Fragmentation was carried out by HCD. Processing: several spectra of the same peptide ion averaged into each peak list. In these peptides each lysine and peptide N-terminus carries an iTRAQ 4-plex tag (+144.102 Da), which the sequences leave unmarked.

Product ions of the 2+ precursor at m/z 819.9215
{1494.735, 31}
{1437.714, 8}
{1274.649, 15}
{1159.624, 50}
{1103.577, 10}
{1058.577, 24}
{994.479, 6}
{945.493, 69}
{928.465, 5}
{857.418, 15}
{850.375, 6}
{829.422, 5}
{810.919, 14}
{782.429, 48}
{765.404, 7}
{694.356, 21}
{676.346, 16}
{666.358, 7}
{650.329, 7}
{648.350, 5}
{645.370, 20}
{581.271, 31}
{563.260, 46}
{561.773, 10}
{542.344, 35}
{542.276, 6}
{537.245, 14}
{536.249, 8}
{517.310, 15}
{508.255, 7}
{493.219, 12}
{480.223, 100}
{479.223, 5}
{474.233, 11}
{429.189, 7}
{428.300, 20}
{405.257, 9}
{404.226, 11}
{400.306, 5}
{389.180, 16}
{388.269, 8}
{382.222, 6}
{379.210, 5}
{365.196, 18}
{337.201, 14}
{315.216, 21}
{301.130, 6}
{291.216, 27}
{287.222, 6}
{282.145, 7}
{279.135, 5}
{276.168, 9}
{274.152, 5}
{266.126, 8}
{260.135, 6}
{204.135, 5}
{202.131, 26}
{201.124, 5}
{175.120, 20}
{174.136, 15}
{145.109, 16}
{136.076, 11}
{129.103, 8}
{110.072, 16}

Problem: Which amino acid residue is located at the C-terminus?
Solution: That is arginine (R).

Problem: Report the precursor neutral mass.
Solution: M = (m/z − 1.00728) × 2 = 1637.828 Da.

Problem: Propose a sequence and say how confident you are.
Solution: GYDTIYHQLQTR (99%)

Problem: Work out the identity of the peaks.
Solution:
  110.072 imm H
  136.076 imm Y
  145.109 intact tag
  174.136 a1+
  175.120 y1+
  202.131 b1+
  266.126 int(HQ)
  276.168 y2+
  301.130 int(YH)
  337.201 a2+
  365.196 b2+
  379.210 int(HQL)
  404.226 y3+
  429.189 int(YHQ)
  480.223 b3+
  517.310 y4+
  542.276 int(IYHQ)
  561.773 b8++
  563.260 b4-H2O+
  581.271 b4+
  645.370 y5+
  666.358 a5+
  676.346 b5-H2O+
  694.356 b5+
  765.404 y6-NH3+
  782.429 y6+
  810.919 precursor-H2O++
  829.422 a6+
  857.418 b6+
  928.465 y7-NH3+
  945.493 y7+
  994.479 b7+
  1058.577 y8+
  1159.624 y9+
  1274.649 y10+
  1437.714 y11+

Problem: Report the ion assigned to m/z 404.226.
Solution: The peak at m/z 404.226 comes from y3+, that is, the last 3 residues (QTR), charge 1+.

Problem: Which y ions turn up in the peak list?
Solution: y1, y2, y3, y4, y5, y6, y7, y8, y9, y10 and y11.

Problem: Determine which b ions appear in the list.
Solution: b1, b2, b3, b4, b5, b6, b7 and b8.